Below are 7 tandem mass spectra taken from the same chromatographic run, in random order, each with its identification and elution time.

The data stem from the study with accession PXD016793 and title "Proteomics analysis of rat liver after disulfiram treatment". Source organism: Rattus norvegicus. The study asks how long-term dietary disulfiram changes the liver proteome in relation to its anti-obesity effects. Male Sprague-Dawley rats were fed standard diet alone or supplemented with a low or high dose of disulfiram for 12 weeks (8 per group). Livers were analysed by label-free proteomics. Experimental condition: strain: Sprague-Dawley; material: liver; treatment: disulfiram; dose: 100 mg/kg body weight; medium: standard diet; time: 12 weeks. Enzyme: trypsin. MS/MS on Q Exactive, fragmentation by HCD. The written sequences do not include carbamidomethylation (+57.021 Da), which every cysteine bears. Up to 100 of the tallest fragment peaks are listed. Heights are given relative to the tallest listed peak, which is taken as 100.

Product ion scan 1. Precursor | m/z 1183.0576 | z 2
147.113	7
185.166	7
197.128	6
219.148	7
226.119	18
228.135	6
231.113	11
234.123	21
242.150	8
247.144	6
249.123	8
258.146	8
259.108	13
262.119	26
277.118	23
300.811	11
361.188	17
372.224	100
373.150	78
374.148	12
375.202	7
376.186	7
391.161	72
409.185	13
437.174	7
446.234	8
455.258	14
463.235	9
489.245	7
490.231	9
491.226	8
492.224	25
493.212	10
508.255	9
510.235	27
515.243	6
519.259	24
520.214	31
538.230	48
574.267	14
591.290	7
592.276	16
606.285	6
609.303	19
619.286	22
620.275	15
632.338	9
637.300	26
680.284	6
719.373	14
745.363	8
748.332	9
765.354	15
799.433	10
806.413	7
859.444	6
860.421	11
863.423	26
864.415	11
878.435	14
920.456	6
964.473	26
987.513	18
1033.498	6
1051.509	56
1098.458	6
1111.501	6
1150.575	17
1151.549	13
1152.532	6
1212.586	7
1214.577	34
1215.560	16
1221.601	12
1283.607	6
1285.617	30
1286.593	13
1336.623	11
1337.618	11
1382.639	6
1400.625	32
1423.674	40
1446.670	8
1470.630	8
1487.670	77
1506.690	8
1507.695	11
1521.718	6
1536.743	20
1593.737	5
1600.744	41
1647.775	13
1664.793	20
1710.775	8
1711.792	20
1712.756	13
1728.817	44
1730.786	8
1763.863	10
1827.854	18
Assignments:
147.113  y_1
219.148  int(FV-28)
226.119  int(PQ)
228.135  int(VQ)
234.123  int(FN-28)
242.150  int(QL)
247.144  int(FV)
249.123  a_2
258.146  y_2-17
259.108  b_2-18
262.119  int(FN)
277.118  b_2
361.188  int(NFV)
372.224  y_3
373.150  b_3-18
375.202  int(FVQ)
391.161  b_3
409.185  int(FNF)
455.258  y_4-64
489.245  int(NFVQ)
508.255  int(FNFV)
510.235  a_4
519.259  y_4
520.214  b_4-18
538.230  b_4
609.303  a_5
619.286  b_5-18
620.275  b_5-17
632.338  y_5
637.300  b_5
719.373  y_6
748.332  b_6-17
765.354  b_6
799.433  y_8-64
806.413  y_7
860.421  b_7-18
863.423  y_8
878.435  b_7
964.473  y_9
987.513  y_10-64
1033.498  y_10-18
1051.509  y_10
1150.575  y_11-64
1151.549  b_10
1214.577  y_11
1285.617  y_12
1382.639  y_13-18
1400.625  y_13
1423.674  y_14-64
1470.630  y_14-17
1487.670  y_14
1536.743  y_15-64
1600.744  y_15
1710.775  y_16-18
1711.792  y_16-17
1728.817  y_16
1827.854  y_17
Peptide matches:
1) EFNFVQLSDAYSTGSSLM[+15.9949]PQK, almost certain
Recorded at 127.5 min

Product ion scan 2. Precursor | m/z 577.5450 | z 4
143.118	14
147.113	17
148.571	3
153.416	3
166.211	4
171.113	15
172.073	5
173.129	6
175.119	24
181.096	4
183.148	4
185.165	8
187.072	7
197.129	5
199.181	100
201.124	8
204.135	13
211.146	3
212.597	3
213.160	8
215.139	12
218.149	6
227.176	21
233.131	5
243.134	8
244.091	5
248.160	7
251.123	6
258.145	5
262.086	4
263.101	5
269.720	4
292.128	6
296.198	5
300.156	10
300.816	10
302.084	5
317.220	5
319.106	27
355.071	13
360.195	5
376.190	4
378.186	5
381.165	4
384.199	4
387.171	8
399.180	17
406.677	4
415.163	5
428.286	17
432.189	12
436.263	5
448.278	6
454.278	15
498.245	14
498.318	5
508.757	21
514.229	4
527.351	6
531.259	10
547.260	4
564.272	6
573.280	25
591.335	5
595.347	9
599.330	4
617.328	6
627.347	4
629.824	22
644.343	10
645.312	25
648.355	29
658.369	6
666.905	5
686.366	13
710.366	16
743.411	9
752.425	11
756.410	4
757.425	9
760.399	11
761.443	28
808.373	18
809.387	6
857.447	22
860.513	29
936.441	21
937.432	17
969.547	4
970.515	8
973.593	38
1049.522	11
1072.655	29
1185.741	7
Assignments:
175.119  y_1
244.091  int(EGG)
300.156  int(LEG)
381.165  b_3-18
399.180  b_3
498.245  b_4
498.318  y_4-17
508.757  y_9(2+)
564.272  y_10-18(2+)
573.280  y_10(2+)
629.824  y_11(2+)
645.312  b_5
686.366  y_12(2+)
808.373  b_6
936.441  b_7
1049.522  b_8
Peptide matches:
1) NFHVFYQLLEGGEEEALRR, almost certain
Probable second peptide in the scan: LLGNM[+15.9949]IVIVLGHHLGK/3 at m/z 577.34, with y_1 147.113, y_2 204.135, b_2 227.176, y_3 317.220, y_4 454.278, y_5 591.335, y_6 648.355, b_7 757.425, y_7 761.443, y_8 860.513, y_9 973.593, y_10 1072.655, y_11 1185.741
Recorded at 128.7 min

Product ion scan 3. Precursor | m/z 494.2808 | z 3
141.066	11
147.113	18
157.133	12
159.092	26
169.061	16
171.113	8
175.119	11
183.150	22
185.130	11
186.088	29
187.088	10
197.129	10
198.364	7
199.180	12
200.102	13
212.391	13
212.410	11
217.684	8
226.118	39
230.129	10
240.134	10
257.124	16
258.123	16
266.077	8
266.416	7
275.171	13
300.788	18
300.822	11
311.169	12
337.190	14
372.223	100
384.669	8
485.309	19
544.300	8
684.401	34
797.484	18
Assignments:
147.113  y_1
157.133  int(AL-28)
159.092  imm. W
169.061  b_2-17
171.113  int(AV)
185.130  int(AL)
186.088  b_2
200.102  int(AQ)
226.118  int(PQ)
230.129  int(AW-28)
257.124  b_3
258.123  int(AW)
275.171  y_2
372.223  y_3
485.309  y_4
684.401  y_6
797.484  y_7
Peptide matches:
1) ANAVAWALAQIPQK, almost certain
Recorded at 126.7 min

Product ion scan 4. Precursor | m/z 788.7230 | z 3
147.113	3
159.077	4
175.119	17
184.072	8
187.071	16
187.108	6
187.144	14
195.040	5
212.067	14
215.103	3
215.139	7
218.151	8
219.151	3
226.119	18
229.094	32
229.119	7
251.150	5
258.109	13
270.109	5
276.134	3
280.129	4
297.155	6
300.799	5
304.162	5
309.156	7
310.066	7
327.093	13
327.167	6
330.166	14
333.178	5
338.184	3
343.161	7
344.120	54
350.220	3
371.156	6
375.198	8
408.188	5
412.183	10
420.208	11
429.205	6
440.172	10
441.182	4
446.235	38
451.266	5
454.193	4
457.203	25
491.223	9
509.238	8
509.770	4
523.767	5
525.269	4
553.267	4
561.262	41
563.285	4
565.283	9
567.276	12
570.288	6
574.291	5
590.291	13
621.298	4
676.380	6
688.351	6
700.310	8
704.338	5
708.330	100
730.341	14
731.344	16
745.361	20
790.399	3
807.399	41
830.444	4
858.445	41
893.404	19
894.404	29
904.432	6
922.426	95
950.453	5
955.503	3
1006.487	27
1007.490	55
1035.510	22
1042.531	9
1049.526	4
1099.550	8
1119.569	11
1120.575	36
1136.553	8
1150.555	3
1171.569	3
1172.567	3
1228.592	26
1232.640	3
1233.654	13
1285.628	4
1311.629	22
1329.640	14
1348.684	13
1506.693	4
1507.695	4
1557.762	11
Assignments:
159.077  int(GE-28)
175.119  y_1
187.071  int(GE)
187.108  int(DV-28)
187.144  int(TL-28)
215.103  int(DV)
215.139  int(TL)
226.119  int(PQ)
229.119  int(LD)
251.150  int(HL)
258.109  int(DAA)
280.129  b_3
297.155  int(APQ)
304.162  y_2
309.156  int(PQT-18)
327.167  int(PQT)
330.166  int(TLD)
338.184  int(TVH)
350.220  int(VHL)
371.156  int(PSGE)
375.198  y_3
408.188  b_4
429.205  y_4-17
446.235  y_4
451.266  int(TVHL)
491.223  b_5-18
509.238  b_5
561.262  y_5
590.291  b_6-18
676.380  int(PQTVHL)
708.330  y_6
745.361  b_7
807.399  y_7
858.445  b_8
922.426  y_8
955.503  b_9
1035.510  y_9
1042.531  b_10
1099.550  b_11
1136.553  y_10
1228.592  b_12
1311.629  b_13-18
1329.640  b_13
1506.693  y_14
1507.695  y_14 isotope
1557.762  b_15
Peptide matches:
1) [-17.0265]-QAPQTVHLPSGETLDVFDAAER, almost certain
Probable second peptide in the scan: NNDLILYYFSDAK/2 at m/z 788.39, with y_1 147.113, y_2 218.151, b_2 229.094, y_3 333.178, b_3 344.120, y_4 420.208, b_4 457.203, y_5 567.276, b_5 570.288, y_6 730.341, y_7 893.404, y_8 1006.487, y_9 1119.569
Recorded at 131.8 min

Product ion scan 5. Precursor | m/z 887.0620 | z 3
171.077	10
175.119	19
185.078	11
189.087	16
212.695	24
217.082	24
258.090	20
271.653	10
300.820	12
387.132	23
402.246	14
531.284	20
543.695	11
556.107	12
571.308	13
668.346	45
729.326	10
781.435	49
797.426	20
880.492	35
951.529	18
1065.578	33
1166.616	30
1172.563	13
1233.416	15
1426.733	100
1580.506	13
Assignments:
175.119  y_1
189.087  int(TD-28)
217.082  int(TD)
258.090  b_2
387.132  b_3
402.246  y_3
531.284  y_4
543.695  b_9(2+)
668.346  y_5
781.435  y_6
880.492  y_7
951.529  y_8
1065.578  y_9
1166.616  y_10
1233.416  b_10
1426.733  y_12
Peptide matches:
1) CPEM[+15.9949]TDQAHM[+15.9949]PYTNAVIHEVQR, almost certain
Recorded at 69.7 min

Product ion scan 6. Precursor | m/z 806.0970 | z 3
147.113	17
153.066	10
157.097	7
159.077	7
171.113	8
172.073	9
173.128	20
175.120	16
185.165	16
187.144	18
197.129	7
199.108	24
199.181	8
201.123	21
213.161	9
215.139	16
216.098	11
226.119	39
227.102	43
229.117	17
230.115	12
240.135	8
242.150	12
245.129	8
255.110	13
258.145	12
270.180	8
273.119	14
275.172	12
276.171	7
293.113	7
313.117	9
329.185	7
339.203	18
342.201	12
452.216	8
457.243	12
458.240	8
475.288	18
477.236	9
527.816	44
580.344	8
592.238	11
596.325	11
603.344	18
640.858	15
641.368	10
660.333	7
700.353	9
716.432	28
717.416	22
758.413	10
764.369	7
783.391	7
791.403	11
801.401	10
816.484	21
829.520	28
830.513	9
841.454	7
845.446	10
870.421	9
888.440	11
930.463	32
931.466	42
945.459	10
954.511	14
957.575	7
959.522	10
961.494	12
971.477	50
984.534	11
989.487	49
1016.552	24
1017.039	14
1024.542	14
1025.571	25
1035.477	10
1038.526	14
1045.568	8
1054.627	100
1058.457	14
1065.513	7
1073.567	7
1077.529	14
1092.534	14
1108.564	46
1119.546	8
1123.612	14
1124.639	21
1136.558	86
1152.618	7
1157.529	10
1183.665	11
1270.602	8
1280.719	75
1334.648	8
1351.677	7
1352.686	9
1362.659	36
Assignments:
147.113  y_1
199.108  int(PE-28)
201.123  a_2
216.098  int(QS)
226.119  int(PQ)
227.102  int(PE)
229.117  b_2
242.150  int(QL)
245.129  int(FP)
258.145  y_2-17
275.172  y_2
329.185  int(LQS)
339.203  int(PQL)
452.216  int(PEPQ)
457.243  int(QSIQ)
475.288  y_4
527.816  y_9(2+)
580.344  int(PQLLQ)
603.344  y_5
640.858  y_11(2+)
700.353  b_6
716.432  y_6
783.391  b_7-18
801.401  b_7
829.520  y_7
870.421  b_8-18
888.440  b_8
957.575  y_8
961.494  a_9
971.477  b_9-18
989.487  b_9
1054.627  y_9
1108.564  a_10
1119.546  b_10-17
1136.558  b_10
1183.665  y_10
1280.719  y_11
1362.659  b_12
Peptide matches:
1) LDRDISTSTFPEPQLLQSIQK, almost certain
Recorded at 122.1 min

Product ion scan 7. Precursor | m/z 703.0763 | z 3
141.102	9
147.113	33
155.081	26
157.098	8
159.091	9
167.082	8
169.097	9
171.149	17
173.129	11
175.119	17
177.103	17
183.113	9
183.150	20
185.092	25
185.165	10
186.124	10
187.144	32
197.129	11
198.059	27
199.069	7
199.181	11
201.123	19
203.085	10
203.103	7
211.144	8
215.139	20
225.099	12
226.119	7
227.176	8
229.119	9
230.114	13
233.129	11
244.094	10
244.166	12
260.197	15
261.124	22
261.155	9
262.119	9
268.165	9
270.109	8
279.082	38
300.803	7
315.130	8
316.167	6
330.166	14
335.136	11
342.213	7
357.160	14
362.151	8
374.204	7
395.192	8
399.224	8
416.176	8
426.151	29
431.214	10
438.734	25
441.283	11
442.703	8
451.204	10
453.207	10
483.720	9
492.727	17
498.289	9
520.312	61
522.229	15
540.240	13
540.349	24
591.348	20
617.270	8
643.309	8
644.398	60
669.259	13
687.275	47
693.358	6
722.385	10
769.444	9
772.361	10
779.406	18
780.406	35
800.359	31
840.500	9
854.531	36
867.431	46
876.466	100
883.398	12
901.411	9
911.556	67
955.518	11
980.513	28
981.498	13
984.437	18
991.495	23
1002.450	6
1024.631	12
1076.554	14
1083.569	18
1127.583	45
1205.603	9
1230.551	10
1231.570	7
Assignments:
147.113  y_1
226.119  b_2-17
342.213  b_3
441.283  b_4
540.349  b_5
644.398  y_6
769.444  b_7
840.500  b_8
854.531  y_8
911.556  y_9
955.518  b_9
1024.631  y_10
1083.569  b_10
Peptide matches:
1) KNVVVTQADQLGPLPSTLVK, almost certain
Probable second peptide in the scan: M[+15.9949]MFLSSATAFQR/2 at m/z 703.33, with y_1 175.119, b_2 279.082, b_3 426.151, y_8 867.431, y_9 980.513, y_10 1127.583
Recorded at 107.5 min